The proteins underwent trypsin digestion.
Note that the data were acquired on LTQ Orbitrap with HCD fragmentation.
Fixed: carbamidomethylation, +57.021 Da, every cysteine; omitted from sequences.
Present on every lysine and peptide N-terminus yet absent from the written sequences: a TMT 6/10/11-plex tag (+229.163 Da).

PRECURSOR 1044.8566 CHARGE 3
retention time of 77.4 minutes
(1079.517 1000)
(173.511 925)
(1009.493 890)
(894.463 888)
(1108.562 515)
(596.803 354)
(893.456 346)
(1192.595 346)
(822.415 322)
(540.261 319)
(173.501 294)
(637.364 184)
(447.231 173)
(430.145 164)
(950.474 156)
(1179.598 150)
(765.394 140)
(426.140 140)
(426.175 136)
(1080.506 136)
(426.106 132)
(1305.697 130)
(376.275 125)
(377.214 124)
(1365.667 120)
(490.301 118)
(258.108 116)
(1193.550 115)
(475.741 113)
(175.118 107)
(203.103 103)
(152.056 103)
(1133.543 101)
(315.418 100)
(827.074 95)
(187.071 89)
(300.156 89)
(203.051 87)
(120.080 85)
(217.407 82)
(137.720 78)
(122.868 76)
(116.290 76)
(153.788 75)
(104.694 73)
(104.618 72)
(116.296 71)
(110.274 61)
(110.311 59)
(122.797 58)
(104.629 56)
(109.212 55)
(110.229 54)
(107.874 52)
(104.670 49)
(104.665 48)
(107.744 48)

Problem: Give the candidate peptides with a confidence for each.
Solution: TPSSYGAGELLDFSLADAVN(deam)QEFLTTR
Certainty: confident, 98%

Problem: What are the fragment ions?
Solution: y1 +R at 175.12; y3 +TT at 377.21; y4 +L at 490.30; y5 +F at 637.36; y7 +QE at 894.46; y8 +N(deam) at 1009.49; y9 +V at 1108.56; y10 +A at 1179.60; y12 +AD at 1365.67; b5 at 765.39; b6 +G at 822.42; b7 +A at 893.46; b8 +G at 950.47; b9 +E at 1079.52; b10 +L at 1192.60; b11 +L at 1305.70; int(GE) at 187.07; int(TT) at 203.10; int(QE) at 258.11; int(GEL) at 300.16; imm F at 120.08